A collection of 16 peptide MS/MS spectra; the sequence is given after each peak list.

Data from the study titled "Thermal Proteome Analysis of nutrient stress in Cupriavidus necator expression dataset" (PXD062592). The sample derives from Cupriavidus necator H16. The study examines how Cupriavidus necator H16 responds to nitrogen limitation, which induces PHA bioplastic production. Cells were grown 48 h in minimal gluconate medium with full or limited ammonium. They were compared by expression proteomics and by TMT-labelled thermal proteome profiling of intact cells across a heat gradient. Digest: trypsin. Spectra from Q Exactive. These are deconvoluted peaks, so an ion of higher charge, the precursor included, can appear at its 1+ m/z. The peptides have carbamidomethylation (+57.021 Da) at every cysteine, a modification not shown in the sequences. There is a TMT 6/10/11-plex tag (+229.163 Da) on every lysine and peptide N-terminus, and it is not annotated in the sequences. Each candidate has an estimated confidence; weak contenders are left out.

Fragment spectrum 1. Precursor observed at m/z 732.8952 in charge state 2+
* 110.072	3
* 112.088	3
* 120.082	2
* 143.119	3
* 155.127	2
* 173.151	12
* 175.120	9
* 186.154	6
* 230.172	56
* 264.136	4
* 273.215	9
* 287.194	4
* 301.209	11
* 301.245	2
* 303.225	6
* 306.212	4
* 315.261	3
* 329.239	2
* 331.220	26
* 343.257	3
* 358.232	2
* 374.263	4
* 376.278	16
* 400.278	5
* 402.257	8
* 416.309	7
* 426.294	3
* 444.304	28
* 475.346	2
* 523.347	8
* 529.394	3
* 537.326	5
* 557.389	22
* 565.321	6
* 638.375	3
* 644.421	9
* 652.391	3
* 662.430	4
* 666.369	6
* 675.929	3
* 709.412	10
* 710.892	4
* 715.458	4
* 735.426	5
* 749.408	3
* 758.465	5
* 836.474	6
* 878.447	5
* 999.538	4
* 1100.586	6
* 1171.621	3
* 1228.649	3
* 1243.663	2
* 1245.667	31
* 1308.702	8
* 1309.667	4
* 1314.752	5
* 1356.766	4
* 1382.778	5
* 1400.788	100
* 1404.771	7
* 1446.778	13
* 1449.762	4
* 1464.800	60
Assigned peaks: 120.08 [immonium F], 230.17 [whole tag], 273.22 [a1], 301.21 [b1], 374.26 [a2], 376.28 [y1], 402.26 [b2], 523.35 [y2], 537.33 [a3], 565.32 [b3], 638.38 [a4], 652.39 [y3], 666.37 [b4], 735.43 [y4-CH4SO], 749.41 [b5-CH4SO], 836.47 [y5-CH4SO], 878.45 [b6-CH4SO], 999.54 [y6-CH4SO], 1100.59 [y7-CH4SO]
Call: ATYTM(+15.99)EFK
Confidence: 90%
Modified residues: oxidation on M5
Calculated mass: 1463.7736 Da
Precursor mass error: +1.5 ppm
Intensity explained: 27%
Protein's organism: Cupriavidus necator
Precursor neutral mass: 1463.776 Da

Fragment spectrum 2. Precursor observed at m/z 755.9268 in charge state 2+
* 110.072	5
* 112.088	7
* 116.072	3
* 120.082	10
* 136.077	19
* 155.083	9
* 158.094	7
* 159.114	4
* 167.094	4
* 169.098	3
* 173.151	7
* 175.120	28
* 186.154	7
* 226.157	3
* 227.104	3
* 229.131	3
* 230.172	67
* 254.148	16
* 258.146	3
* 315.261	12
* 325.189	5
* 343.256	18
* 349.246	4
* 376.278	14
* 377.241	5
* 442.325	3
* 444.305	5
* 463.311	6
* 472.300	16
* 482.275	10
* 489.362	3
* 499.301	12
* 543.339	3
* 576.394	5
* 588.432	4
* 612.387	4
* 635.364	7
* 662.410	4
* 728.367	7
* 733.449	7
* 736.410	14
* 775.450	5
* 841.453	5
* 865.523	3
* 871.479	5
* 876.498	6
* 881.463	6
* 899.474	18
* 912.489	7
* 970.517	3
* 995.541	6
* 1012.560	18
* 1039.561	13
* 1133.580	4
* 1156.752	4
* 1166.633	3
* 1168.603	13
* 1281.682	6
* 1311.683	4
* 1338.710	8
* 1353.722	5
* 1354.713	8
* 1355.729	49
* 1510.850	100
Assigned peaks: 112.09 [immonium R-NH3], 136.08 [immonium Y], 158.09 [y1-NH3], 175.12 [y1], 229.13 [y2-NH3], 230.17 [whole tag], 315.26 [a1], 325.19 [int(PGVA)], 343.26 [b1], 444.31 [a2], 472.30 [b2], 482.28 [y5-NH3], 499.30 [y5], 612.39 [y6], 635.36 [b3], 736.41 [b4], 775.45 [y7], 871.48 [a5], 876.50 [y8], 881.46 [b5-H2O], 899.47 [b5], 1012.56 [b6], 1039.56 [y9], 1166.63 [b8], 1168.60 [y10], 1510.85 [precursor]
Call: LEYTYLPGVAR
Confidence: 99%
Modified residues: only the fixed ones
Calculated mass: 1509.8394 Da
Precursor mass error: -0.2 ppm
Intensity explained: 62%
Protein's organism: Cupriavidus necator
Precursor neutral mass: 1509.839 Da

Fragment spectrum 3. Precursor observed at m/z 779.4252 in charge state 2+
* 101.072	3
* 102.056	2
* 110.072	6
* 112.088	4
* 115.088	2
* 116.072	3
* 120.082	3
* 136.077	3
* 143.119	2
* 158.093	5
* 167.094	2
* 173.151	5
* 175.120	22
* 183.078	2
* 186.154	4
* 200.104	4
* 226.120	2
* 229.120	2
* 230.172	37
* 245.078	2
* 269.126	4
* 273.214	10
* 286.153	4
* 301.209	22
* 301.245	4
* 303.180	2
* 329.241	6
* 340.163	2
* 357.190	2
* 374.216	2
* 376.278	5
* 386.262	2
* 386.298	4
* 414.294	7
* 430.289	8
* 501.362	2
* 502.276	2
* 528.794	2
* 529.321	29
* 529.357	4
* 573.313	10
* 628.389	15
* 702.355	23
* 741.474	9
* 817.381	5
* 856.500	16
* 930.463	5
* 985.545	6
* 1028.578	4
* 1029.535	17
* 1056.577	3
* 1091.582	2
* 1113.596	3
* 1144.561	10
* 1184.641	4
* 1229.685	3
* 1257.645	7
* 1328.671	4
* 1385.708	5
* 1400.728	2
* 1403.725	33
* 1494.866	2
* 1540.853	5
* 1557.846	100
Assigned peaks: 101.07 [immonium Q], 102.06 [immonium E], 112.09 [immonium R-NH3], 158.09 [y1-NH3], 175.12 [y1], 200.10 [int(AQ)], 229.12 [int(ID)], 230.17 [whole tag], 245.08 [int(DE)], 273.21 [a1], 286.15 [y2-NH3], 301.21 [b1], 303.18 [y2], 357.19 [y3-NH3], 374.22 [y3], 386.30 [a2], 414.29 [b2], 502.28 [y5], 529.32 [b3], 573.31 [y6], 628.39 [b4], 702.36 [y7], 741.47 [b5], 817.38 [y8], 856.50 [b6], 930.46 [y9], 985.55 [b7], 1029.54 [y10], 1056.58 [b8], 1113.60 [b9], 1144.56 [y11], 1184.64 [b10], 1257.65 [y12], 1557.85 [precursor]
Call: AIDVIDEAGAAQR
Confidence: 99%
Modified residues: only the fixed ones
Calculated mass: 1556.8361 Da
Precursor mass error: -0.2 ppm
Intensity explained: 75%
Protein's organism: Cupriavidus necator
Precursor neutral mass: 1556.836 Da

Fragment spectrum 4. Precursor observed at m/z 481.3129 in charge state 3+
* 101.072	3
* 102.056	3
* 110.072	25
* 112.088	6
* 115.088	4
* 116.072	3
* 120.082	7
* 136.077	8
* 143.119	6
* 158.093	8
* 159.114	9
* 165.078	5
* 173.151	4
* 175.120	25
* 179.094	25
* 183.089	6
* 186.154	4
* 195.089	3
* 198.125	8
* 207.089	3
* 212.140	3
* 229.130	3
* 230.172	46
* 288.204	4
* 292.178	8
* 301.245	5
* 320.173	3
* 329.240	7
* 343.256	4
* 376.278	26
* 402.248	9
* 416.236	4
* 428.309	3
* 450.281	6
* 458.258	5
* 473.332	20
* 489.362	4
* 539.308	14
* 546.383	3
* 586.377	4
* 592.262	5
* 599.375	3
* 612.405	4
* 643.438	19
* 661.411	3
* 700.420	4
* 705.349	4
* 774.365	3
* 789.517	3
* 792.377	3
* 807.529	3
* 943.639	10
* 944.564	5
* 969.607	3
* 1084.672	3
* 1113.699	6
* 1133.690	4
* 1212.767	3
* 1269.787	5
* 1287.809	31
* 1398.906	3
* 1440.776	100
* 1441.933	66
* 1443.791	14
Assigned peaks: 112.09 [immonium R-NH3], 230.17 [whole tag], 301.25 [a1], 329.24 [b1], 376.28 [y1], 428.31 [b2], 473.33 [y2], 599.38 [b4], 612.41 [y3-NH3], 700.42 [b5], 969.61 [b7], 1113.70 [y8], 1441.93 [precursor]
Call: VVNGTLRPK
Confidence: 90%
Modified residues: only the fixed ones
Calculated mass: 1440.9182 Da
Precursor mass error: -0.9 ppm
Intensity explained: 30%
Protein's organism: Cupriavidus necator
Precursor neutral mass: 1440.917 Da

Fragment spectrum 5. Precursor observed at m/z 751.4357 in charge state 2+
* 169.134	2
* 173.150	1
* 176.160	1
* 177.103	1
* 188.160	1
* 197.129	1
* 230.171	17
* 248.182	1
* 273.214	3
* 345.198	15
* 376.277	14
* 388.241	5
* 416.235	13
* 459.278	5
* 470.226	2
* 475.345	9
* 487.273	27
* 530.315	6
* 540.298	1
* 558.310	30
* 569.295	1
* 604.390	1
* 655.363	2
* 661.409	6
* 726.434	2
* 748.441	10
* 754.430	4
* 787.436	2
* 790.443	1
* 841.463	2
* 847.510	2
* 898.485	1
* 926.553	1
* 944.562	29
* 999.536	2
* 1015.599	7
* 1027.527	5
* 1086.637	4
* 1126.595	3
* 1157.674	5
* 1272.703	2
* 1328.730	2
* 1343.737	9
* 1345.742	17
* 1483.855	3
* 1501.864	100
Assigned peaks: 169.13 [int(PV-CO)], 197.13 [int(PV)], 230.17 [whole tag], 345.20 [b1], 376.28 [y1], 388.24 [a2], 416.24 [b2], 459.28 [a3], 470.23 [int(PVSGE)], 475.35 [y2], 487.27 [b3], 530.32 [a4], 540.30 [b4-H2O], 558.31 [b4], 569.30 [int(PVSGEV)], 604.39 [y3], 655.36 [b5], 661.41 [y4], 726.43 [a6], 748.44 [y5], 754.43 [b6], 841.46 [b7], 847.51 [y6], 898.49 [b8], 926.55 [y7-H2O], 944.56 [y7], 999.54 [a9], 1015.60 [y8], 1027.53 [b9], 1086.64 [y9], 1126.60 [b10], 1157.67 [y10], 1501.86 [precursor]
Call: DAAAPVSGEVK
Confidence: 99%
Modified residues: only the fixed ones
Calculated mass: 1500.8554 Da
Precursor mass error: +1.0 ppm
Intensity explained: 88%
Protein's organism: Cupriavidus necator
Precursor neutral mass: 1500.857 Da

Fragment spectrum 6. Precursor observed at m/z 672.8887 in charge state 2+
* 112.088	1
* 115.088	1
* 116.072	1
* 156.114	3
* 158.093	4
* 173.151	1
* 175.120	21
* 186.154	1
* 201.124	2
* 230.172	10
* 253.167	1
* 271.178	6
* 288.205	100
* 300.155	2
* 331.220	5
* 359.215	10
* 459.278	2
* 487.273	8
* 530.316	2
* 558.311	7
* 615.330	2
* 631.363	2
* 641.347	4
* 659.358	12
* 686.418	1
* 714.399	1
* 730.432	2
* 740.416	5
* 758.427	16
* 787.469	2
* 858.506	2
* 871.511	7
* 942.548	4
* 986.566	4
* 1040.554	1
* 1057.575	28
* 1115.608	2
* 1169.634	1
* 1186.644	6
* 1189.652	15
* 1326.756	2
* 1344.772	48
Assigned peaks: 112.09 [immonium R-NH3], 158.09 [y1-NH3], 175.12 [y1], 201.12 [int(TV)], 230.17 [whole tag], 271.18 [y2-NH3], 288.21 [y2], 300.16 [int(IAD)], 331.22 [a1], 359.22 [b1], 459.28 [a2], 487.27 [b2], 530.32 [a3], 558.31 [b3], 631.36 [a4], 641.35 [b4-H2O], 659.36 [b4], 686.42 [y6], 730.43 [a5], 740.42 [b5-H2O], 758.43 [b5], 787.47 [y7], 858.51 [y8], 871.51 [b6], 942.55 [b7], 986.57 [y9], 1040.55 [b8-NH3], 1057.58 [b8], 1344.77 [precursor]
Call: EQATVIADIR
Confidence: 99%
Modified residues: only the fixed ones
Calculated mass: 1343.7612 Da
Precursor mass error: +1.2 ppm
Intensity explained: 89%
Protein's organism: Cupriavidus necator
Precursor neutral mass: 1343.763 Da

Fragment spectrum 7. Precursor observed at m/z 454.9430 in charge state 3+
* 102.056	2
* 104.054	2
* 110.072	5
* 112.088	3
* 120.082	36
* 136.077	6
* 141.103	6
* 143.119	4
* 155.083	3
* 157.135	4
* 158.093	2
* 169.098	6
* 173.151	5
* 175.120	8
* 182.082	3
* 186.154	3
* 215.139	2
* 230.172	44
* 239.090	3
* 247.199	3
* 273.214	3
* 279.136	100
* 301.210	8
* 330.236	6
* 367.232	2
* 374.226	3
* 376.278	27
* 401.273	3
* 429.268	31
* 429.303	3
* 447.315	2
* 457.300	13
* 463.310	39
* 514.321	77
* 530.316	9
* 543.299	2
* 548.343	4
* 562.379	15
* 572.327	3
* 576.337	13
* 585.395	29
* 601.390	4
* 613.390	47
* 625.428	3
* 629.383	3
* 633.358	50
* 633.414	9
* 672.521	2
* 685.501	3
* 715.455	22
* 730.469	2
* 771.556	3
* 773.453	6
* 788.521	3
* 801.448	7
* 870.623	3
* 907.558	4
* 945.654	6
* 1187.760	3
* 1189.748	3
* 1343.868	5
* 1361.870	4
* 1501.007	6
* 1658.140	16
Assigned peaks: 120.08 [immonium F], 230.17 [whole tag], 273.21 [a1], 301.21 [b1], 376.28 [y1], 401.27 [a2], 429.27 [b2], 463.31 [y2], 548.34 [a3], 562.38 [y3], 576.34 [b3], 633.36 [b4], 633.41 [y4], 730.47 [y5], 773.45 [a6], 801.45 [b6]
Call: AQFGPAVSK
Confidence: 99%
Modified residues: only the fixed ones
Calculated mass: 1361.8073 Da
Precursor mass error: -0.1 ppm
Intensity explained: 39%
Protein's organism: Cupriavidus necator
Precursor neutral mass: 1361.807 Da

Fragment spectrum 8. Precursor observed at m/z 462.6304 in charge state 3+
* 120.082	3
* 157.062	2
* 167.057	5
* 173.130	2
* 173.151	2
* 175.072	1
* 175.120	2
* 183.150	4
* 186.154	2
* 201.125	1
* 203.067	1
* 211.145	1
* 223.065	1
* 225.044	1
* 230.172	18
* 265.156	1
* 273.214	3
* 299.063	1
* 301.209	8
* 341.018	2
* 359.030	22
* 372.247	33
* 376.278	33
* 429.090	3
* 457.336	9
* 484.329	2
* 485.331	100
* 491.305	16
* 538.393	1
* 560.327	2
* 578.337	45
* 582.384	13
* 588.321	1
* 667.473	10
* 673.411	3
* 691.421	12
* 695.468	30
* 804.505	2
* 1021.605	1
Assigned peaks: 173.13 [int(LS-CO)], 175.07 [int(SD-CO)], 183.15 [int(LP-CO)], 201.13 [int(LS)], 203.07 [int(SD)], 211.15 [int(LP)], 230.17 [whole tag], 273.21 [a1], 301.21 [b1], 372.25 [b2], 376.28 [y1], 457.34 [a3], 485.33 [b3], 491.31 [y2], 560.33 [y3-H2O], 578.34 [y3], 582.38 [b4], 667.47 [a5], 673.41 [y4-H2O], 691.42 [y4], 695.47 [b5], 804.51 [y5]
Call: AALPLLSDK
Confidence: 99%
Modified residues: only the fixed ones
Calculated mass: 1384.8695 Da
Precursor mass error: -0.1 ppm
Intensity explained: 87%
Protein's organism: Cupriavidus necator
Precursor neutral mass: 1384.869 Da

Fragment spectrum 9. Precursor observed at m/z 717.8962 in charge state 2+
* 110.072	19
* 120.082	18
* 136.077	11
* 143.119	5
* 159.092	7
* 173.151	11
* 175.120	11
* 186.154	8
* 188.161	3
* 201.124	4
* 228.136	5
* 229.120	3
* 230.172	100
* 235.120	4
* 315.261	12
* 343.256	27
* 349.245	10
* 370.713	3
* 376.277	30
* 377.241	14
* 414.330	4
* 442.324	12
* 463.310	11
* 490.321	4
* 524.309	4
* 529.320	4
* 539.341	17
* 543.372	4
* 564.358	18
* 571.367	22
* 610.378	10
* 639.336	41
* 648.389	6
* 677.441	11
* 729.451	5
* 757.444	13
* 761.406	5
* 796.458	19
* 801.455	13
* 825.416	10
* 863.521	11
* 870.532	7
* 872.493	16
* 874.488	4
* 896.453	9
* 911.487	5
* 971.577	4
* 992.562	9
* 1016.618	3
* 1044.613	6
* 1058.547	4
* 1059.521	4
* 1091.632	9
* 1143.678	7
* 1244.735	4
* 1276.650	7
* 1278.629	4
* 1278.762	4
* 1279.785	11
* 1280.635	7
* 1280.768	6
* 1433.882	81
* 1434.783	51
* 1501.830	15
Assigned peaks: 120.08 [immonium F], 136.08 [immonium Y], 159.09 [immonium W], 230.17 [whole tag], 349.25 [a1], 376.28 [y1], 377.24 [b1], 524.31 [b2], 539.34 [y2], 610.38 [y3], 639.34 [b3], 796.46 [y4], 825.42 [b4], 896.45 [b5], 911.49 [y5], 1058.55 [y6], 1059.52 [b6], 1434.78 [precursor]
Call: FFDWAYK
Confidence: 99%
Modified residues: only the fixed ones
Calculated mass: 1433.7749 Da
Precursor mass error: +2.0 ppm
Intensity explained: 44%
Protein's organism: Cupriavidus necator
Precursor neutral mass: 1433.778 Da

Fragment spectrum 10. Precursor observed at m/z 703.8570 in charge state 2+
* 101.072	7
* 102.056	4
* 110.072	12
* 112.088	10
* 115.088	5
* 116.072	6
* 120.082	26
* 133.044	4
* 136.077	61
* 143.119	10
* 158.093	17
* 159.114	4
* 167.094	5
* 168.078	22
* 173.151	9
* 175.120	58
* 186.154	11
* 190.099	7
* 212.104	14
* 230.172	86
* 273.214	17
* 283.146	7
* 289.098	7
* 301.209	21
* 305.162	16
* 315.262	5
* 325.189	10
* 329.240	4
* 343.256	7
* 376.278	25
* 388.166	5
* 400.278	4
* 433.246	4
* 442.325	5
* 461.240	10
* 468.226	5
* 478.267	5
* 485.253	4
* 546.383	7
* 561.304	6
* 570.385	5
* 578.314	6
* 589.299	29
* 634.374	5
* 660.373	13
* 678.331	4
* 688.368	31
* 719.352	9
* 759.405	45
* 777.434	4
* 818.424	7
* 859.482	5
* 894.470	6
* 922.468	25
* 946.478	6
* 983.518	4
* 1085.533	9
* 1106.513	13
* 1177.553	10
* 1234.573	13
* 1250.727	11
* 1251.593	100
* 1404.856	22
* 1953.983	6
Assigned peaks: 101.07 [immonium Q], 112.09 [immonium R-NH3], 120.08 [immonium F], 133.04 [immonium C(cam)], 136.08 [immonium Y], 158.09 [y1-NH3], 175.12 [y1], 230.17 [whole tag], 273.21 [a1], 289.10 [int(CQ)], 301.21 [b1], 305.16 [y2-NH3], 388.17 [int(CQV)], 433.25 [a2], 461.24 [b2], 468.23 [y3-NH3], 485.25 [y3], 561.30 [a3], 589.30 [b3], 660.37 [a4], 688.37 [b4], 719.35 [y5], 759.41 [b5], 818.42 [y6], 894.47 [a6], 922.47 [b6], 946.48 [y7], 1085.53 [b7], 1106.51 [y8]
Call: ACQVAYYFR
Confidence: 99%
Modified residues: only the fixed ones
Calculated mass: 1405.7015 Da
Precursor mass error: -1.5 ppm
Intensity explained: 59%
Protein's organism: Cupriavidus necator
Precursor neutral mass: 1405.699 Da

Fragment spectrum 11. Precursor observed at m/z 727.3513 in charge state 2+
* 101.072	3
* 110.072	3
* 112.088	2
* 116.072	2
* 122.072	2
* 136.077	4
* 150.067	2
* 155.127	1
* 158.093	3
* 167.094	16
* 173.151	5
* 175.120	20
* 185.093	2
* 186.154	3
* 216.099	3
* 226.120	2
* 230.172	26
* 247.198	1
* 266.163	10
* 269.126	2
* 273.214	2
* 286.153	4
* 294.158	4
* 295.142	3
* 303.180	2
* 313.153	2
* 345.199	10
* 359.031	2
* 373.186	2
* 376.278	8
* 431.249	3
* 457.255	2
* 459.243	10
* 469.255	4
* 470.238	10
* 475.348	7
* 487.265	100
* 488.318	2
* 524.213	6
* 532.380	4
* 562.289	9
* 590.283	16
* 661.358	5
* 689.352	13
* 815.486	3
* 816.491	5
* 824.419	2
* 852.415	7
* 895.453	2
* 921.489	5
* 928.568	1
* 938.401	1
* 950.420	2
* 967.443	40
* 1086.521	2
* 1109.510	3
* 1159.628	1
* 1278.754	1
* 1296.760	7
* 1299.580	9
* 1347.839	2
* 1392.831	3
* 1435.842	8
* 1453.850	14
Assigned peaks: 101.07 [immonium Q], 112.09 [immonium R-NH3], 136.08 [immonium Y], 158.09 [y1-NH3], 175.12 [y1], 185.09 [int(PS)], 216.10 [int(SQ)], 230.17 [whole tag], 286.15 [y2-NH3], 295.14 [int(PSQ-H2O)], 303.18 [y2], 313.15 [int(PSQ)], 345.20 [b1], 373.19 [y3-NH3], 431.25 [a2], 459.24 [b2], 469.26 [y4-H2O], 470.24 [y4-NH3], 487.27 [y4], 562.29 [a3], 590.28 [b3], 661.36 [a4], 689.35 [b4], 824.42 [a5], 852.42 [b5], 950.42 [b6-NH3], 967.44 [b6], 1109.51 [y9]
Call: DNMVYDPSQR
Confidence: 99%
Modified residues: only the fixed ones
Calculated mass: 1452.6870 Da
Precursor mass error: +0.7 ppm
Intensity explained: 67%
Protein's organism: Cupriavidus necator
Precursor neutral mass: 1452.688 Da

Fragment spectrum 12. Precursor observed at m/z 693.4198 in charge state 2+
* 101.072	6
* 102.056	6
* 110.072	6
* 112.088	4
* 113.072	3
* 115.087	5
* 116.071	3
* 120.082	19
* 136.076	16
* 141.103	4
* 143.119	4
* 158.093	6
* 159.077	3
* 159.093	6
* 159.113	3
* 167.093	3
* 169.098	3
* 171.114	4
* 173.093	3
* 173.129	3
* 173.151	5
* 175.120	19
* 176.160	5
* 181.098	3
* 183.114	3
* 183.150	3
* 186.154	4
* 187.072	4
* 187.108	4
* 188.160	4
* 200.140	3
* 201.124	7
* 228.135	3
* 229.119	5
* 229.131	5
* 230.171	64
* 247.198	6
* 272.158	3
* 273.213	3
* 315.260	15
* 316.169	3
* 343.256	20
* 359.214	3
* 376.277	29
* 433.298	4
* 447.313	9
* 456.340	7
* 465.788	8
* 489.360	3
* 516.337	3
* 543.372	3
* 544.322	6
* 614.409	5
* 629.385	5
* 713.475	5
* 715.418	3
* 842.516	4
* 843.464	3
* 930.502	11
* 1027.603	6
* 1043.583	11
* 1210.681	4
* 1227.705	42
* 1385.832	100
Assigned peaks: 101.07 [immonium Q], 102.06 [immonium E], 112.09 [immonium R-NH3], 158.09 [y1-NH3], 175.12 [y1], 229.13 [y2-NH3], 230.17 [whole tag], 315.26 [a1], 343.26 [b1], 456.34 [b2], 543.37 [b3], 544.32 [y5], 614.41 [b4], 713.48 [b5], 842.52 [b6], 843.46 [y8], 930.50 [y9], 1027.60 [b8], 1043.58 [y10], 1385.83 [precursor]
Call: LLSAVEQGLAR
Confidence: 99%
Modified residues: only the fixed ones
Calculated mass: 1384.8241 Da
Precursor mass error: +0.7 ppm
Intensity explained: 54%
Protein's organism: Cupriavidus necator
Precursor neutral mass: 1384.825 Da

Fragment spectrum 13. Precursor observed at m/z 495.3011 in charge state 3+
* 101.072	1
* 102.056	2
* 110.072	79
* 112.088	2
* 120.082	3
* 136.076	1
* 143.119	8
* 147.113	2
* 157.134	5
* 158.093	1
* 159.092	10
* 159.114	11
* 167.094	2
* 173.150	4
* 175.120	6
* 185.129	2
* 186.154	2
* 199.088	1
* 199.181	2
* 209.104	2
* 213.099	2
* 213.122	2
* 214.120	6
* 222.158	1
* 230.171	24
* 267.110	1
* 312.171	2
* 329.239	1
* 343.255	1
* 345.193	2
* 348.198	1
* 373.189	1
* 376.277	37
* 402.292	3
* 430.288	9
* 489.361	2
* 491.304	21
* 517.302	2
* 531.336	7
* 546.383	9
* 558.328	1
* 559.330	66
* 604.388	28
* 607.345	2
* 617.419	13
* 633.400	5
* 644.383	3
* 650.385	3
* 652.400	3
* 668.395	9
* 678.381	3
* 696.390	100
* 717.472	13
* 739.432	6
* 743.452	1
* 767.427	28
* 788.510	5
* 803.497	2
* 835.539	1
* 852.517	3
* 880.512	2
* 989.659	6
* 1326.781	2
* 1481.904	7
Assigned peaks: 102.06 [immonium E], 110.07 [immonium H], 157.13 [int(AI-CO)], 185.13 [int(AI)], 209.10 [int(HA)], 230.17 [whole tag], 267.11 [int(EH)], 376.28 [y1], 402.29 [a2], 430.29 [b2], 491.30 [y2], 531.34 [a3], 559.33 [b3], 604.39 [y3], 668.40 [a4], 678.38 [b4-H2O], 696.39 [b4], 717.47 [y4], 739.43 [a5], 767.43 [b5], 788.51 [y5], 852.52 [a6], 880.51 [b6]
Call: SIEHAIIDK
Confidence: 99%
Modified residues: only the fixed ones
Calculated mass: 1482.8812 Da
Precursor mass error: +0.2 ppm
Intensity explained: 77%
Protein's organism: Cupriavidus necator
Precursor neutral mass: 1482.881 Da

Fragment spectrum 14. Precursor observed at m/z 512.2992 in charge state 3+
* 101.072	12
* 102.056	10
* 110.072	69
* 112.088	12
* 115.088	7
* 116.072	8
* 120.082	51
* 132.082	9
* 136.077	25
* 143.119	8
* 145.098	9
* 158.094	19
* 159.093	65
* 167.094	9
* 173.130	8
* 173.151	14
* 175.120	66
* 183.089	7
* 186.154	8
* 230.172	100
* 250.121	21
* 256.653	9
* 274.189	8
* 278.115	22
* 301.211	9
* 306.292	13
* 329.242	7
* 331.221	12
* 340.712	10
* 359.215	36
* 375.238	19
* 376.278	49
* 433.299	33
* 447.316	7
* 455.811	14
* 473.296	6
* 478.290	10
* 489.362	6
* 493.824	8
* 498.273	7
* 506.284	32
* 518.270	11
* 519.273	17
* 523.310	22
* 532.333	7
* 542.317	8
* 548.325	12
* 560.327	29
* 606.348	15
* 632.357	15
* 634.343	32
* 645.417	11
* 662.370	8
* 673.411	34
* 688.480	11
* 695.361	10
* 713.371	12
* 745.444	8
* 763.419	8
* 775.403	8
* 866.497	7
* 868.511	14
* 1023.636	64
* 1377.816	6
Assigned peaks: 230.17 [whole tag], 329.24 [b1], 376.28 [y1], 433.30 [y2], 473.30 [b3], 532.33 [a4], 542.32 [b4-H2O], 548.33 [y3], 560.33 [b4], 645.42 [a5], 662.37 [y4], 673.41 [b5], 763.42 [y5]
Call: VGSSLVTNDGK
Confidence: 99%
Modified residues: only the fixed ones
Calculated mass: 1533.8768 Da
Precursor mass error: -0.7 ppm
Intensity explained: 25%
Protein's organism: Cupriavidus necator
Precursor neutral mass: 1533.876 Da

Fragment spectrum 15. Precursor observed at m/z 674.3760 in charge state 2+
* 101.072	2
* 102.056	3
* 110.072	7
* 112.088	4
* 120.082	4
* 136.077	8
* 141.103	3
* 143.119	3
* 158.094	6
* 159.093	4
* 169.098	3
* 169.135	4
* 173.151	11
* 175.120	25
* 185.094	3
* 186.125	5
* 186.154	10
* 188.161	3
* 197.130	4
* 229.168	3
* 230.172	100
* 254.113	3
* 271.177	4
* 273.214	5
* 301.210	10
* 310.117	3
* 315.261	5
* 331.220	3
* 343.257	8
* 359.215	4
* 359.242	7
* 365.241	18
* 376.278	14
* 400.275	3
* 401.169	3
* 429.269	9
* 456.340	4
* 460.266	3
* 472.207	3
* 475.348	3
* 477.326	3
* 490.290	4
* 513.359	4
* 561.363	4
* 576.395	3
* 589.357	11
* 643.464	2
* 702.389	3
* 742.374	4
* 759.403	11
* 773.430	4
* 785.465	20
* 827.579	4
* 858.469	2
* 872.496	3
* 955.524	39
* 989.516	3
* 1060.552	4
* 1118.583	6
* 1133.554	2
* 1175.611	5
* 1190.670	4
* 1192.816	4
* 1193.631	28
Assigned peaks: 102.06 [immonium E], 112.09 [immonium R-NH3], 136.08 [immonium Y], 158.09 [y1-NH3], 175.12 [y1], 230.17 [whole tag], 271.18 [y2-NH3], 359.24 [y3], 365.24 [a1], 401.17 [int(PSSE)], 472.21 [int(PSSEA)], 490.29 [b2], 561.36 [a3], 589.36 [b3], 742.37 [y7-NH3], 759.40 [y7], 858.47 [y8], 955.52 [y9], 989.52 [b7], 1060.55 [b8]
Call: YPVPSSEALR
Confidence: 99%
Modified residues: only the fixed ones
Calculated mass: 1346.7397 Da
Precursor mass error: -1.7 ppm
Intensity explained: 52%
Protein's organism: Cupriavidus necator
Precursor neutral mass: 1346.737 Da

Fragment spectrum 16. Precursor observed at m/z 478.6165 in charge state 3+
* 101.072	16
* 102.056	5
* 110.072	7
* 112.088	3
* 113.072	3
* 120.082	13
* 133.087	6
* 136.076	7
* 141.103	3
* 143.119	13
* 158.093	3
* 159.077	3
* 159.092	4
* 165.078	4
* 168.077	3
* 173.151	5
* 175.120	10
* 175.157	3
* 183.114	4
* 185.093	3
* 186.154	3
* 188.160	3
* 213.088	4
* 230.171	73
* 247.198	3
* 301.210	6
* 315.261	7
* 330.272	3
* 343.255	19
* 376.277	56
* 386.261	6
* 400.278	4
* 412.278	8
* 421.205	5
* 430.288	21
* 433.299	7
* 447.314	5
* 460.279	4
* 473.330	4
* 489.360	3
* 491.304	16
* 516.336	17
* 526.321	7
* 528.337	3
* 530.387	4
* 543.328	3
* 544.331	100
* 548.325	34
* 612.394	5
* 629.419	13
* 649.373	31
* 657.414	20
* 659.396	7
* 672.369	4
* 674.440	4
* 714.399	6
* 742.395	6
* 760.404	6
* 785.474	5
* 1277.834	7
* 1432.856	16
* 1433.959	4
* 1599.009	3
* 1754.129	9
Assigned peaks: 101.07 [immonium Q], 159.08 [int(TG)], 230.17 [whole tag], 315.26 [a1], 343.26 [b1], 376.28 [y1], 412.28 [b2-H2O], 430.29 [b2], 491.30 [y2], 516.34 [a3], 526.32 [b3-H2O], 544.33 [b3], 548.33 [y3], 629.42 [a4], 649.37 [y4], 657.41 [b4], 760.40 [y5-NH3], 785.47 [b5]
Call: ISNLQTGDK
Confidence: 99%
Modified residues: only the fixed ones
Calculated mass: 1432.8291 Da
Precursor mass error: -1.0 ppm
Intensity explained: 65%
Protein's organism: Cupriavidus necator
Precursor neutral mass: 1432.828 Da